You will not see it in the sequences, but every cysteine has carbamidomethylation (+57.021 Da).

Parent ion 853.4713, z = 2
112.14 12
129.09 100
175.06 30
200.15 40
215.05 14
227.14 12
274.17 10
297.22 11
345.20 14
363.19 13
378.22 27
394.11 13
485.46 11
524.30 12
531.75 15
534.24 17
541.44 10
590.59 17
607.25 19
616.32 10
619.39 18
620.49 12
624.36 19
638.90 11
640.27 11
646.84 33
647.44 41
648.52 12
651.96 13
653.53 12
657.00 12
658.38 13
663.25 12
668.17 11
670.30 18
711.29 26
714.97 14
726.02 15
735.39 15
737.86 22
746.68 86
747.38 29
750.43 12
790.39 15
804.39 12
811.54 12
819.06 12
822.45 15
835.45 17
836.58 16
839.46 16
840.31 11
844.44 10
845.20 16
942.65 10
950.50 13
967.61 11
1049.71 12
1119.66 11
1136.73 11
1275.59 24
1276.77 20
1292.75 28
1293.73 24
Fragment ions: 175.06 (y1+), 274.17 (y2+), 624.36 (y5+), 839.46 (y7+), 967.61 (y8+), 1292.75 (y11+), 646.84 (y11++), 746.68 (y13++), 215.05 (b2+), 640.27 (b6+), 735.39 (y6-NH3+), 822.45 (y7-NH3+), 950.50 (y8-NH3+), 844.44 (parent-H2O++), 840.31 (y7+ isotope), 1293.73 (y11+ isotope)
Matches:
* VDAKPEVQSQPPRVR: confident
Mods: none
Elemental formula: C73H124N24O23
Theoretical neutral mass: 1704.9271 Da
Share of listed intensity explained: 29%
Protein: Ras GTPase-activating protein-binding protein 2 (G3bp2, P97379)
Position in protein: 278-292
Organism: Mus musculus

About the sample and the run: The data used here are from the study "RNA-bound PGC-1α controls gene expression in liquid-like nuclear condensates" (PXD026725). organism=Mus musculus. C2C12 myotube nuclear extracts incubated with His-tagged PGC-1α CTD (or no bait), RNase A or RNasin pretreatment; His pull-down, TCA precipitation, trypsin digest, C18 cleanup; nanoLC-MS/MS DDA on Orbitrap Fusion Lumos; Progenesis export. Peptides were produced with trypsin as the protease. Expect fragment mass errors of up to 0.5 m/z.